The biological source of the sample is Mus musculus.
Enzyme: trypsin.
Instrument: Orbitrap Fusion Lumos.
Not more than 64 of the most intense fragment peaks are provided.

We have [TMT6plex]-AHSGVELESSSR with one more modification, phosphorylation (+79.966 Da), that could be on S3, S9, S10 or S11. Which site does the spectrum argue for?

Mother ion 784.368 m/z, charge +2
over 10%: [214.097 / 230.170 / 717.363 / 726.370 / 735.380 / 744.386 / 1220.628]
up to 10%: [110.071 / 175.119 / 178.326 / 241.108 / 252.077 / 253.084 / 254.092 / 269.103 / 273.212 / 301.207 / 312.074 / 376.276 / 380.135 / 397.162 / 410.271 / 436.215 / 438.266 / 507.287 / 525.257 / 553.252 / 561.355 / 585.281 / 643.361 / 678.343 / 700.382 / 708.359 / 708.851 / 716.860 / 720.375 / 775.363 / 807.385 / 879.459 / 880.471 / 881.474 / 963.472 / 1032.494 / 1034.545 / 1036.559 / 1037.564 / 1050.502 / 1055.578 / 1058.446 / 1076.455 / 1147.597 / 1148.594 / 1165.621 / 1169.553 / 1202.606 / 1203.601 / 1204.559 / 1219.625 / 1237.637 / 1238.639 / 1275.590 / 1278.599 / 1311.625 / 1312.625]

Judged by y4 at 436.215, y7 at 807.385 and y9 at 963.472, the fit is to S3 and not to S9. The modification must be on S3, not on S10, to fit y4 at 436.215, y7 at 807.385 and y9 at 963.472. S3, not S11, is consistent with y4 at 436.215, y7 at 807.385 and y9 at 963.472. Assigned site S3: [TMT6plex]-AHS[Phospho]GVELESSSR.

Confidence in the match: 99%
Fragment ions:
175.119,y1
436.215,y4
678.343,y6
807.385,y7
963.472,y9
301.207,b1
438.266,b2
1032.494,y10-H3PO4
1169.553,y11-H3PO4
585.281,y11-H3PO4++
507.287,b3-H3PO4
1034.545,b8-H3PO4
273.212,a1
410.271,a2
735.380,prec-H3PO4++
775.363,prec-H2O++
110.071,immonium H
230.170,whole tag